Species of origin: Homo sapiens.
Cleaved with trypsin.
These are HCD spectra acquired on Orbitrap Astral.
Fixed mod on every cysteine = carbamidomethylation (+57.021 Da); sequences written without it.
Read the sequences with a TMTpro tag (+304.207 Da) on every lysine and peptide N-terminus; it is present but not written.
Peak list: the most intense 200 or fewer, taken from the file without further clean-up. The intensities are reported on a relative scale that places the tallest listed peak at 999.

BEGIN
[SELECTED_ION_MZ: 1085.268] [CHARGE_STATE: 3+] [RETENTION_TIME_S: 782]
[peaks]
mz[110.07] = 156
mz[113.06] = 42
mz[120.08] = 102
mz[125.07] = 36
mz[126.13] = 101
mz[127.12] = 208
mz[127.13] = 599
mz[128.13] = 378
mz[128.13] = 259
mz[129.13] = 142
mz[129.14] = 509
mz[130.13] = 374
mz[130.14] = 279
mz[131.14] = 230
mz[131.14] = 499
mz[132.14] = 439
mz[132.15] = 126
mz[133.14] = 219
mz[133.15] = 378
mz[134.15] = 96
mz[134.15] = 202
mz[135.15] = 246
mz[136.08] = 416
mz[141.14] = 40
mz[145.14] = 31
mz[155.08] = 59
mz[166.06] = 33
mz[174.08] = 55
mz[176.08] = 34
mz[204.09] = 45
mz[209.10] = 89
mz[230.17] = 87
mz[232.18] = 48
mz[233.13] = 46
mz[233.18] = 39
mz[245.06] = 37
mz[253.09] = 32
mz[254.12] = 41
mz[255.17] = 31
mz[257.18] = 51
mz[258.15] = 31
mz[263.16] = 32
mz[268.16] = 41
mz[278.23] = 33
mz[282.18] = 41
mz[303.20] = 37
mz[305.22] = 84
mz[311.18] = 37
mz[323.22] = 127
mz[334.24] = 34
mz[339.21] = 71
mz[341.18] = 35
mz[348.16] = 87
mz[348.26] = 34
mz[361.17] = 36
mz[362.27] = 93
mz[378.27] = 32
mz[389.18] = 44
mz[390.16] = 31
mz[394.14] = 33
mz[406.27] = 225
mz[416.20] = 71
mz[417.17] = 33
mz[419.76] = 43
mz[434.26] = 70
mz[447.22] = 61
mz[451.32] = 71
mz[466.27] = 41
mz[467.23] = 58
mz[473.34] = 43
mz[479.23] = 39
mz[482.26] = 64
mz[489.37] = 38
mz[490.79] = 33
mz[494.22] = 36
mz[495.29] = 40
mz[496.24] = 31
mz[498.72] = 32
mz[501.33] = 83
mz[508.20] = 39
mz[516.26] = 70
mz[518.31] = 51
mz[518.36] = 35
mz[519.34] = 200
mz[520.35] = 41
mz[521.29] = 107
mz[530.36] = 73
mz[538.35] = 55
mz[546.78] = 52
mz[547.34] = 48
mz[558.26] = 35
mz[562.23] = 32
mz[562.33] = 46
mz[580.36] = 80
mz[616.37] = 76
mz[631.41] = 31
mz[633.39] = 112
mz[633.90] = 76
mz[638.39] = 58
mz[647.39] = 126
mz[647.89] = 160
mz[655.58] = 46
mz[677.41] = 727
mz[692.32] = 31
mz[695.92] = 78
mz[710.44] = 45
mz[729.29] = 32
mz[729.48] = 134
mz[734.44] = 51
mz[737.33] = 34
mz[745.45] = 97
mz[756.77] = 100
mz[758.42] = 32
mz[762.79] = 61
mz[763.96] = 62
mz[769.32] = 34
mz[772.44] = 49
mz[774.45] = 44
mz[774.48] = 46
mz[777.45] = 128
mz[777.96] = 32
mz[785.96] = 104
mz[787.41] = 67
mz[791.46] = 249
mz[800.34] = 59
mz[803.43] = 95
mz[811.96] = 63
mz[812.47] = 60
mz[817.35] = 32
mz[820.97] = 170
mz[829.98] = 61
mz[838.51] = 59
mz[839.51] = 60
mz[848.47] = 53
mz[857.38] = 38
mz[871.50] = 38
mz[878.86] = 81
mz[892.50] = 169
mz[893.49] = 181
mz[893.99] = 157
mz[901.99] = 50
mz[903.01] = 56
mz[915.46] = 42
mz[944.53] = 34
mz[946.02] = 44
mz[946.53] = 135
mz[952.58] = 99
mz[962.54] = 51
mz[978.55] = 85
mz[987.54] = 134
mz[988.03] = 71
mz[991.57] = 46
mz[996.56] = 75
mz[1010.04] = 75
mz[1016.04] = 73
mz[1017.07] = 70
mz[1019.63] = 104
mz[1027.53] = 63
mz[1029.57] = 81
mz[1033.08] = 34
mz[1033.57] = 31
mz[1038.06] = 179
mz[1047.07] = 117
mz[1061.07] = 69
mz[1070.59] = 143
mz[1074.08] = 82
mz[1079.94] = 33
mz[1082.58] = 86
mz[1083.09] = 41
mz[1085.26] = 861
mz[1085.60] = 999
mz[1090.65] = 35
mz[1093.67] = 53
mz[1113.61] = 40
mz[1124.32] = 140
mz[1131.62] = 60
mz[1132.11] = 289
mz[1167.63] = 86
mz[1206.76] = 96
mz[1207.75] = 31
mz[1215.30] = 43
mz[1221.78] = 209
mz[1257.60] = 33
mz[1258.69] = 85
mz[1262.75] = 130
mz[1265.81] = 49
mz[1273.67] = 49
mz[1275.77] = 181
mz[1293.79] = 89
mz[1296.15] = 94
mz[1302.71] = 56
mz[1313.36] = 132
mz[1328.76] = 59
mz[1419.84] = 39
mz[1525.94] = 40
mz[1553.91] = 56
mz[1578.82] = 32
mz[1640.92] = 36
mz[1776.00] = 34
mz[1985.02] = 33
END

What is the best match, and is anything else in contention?
RYTIAALLSPYSYSTTAVVTNPKE
Confidence in the match: almost certain

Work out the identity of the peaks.
reporter ion 126.13, reporter ion 127.12, reporter ion 127.13, reporter ion 128.13, reporter ion 128.13, reporter ion 129.13, reporter ion 129.14, reporter ion 130.13, reporter ion 130.14, reporter ion 131.14, reporter ion 131.14, reporter ion 132.14, reporter ion 132.15, reporter ion 133.14, reporter ion 133.15, reporter ion 134.15, reporter ion 134.15, reporter ion 135.15, imm. Y 136.08, cleaved tag 305.22, y3++ 339.21, int(SPY) 348.16, int(STTA) 361.17, b4++ 419.76, b6++ 490.79, int(PK) 530.36, b7++ 547.34, y2+ 580.36, b9-H2O++ 638.39, b9++ 647.39, b9++ isotope 647.89, y3+ 677.41, b10++ 695.92, int(TNPK) 745.45, y4-NH3+ 774.45, b11++ 777.45, b11++ isotope 777.96, y4+ 791.46, b12-H2O++ 811.96, b12-H2O++ isotope 812.47, b12++ 820.97, b4+ 838.51, b4+ isotope 839.51, y5+ 892.50, b13-H2O++ 893.49, b13-H2O++ isotope 893.99, b14++ 946.02, b15-H2O++ 987.54, y6+ 991.57, b15++ 996.56, b16-H2O++ 1038.06, b16++ 1047.07, b17-NH3++ 1074.08, b17++ 1082.58, b17++ isotope 1083.09, y7+ 1090.65, b7+ 1093.67, b18++ 1132.11, b8+ 1206.76, b8+ isotope 1207.75, y9+ 1262.75, b9-H2O+ 1275.77, b9+ 1293.79, b11+ 1553.91, b12+ 1640.92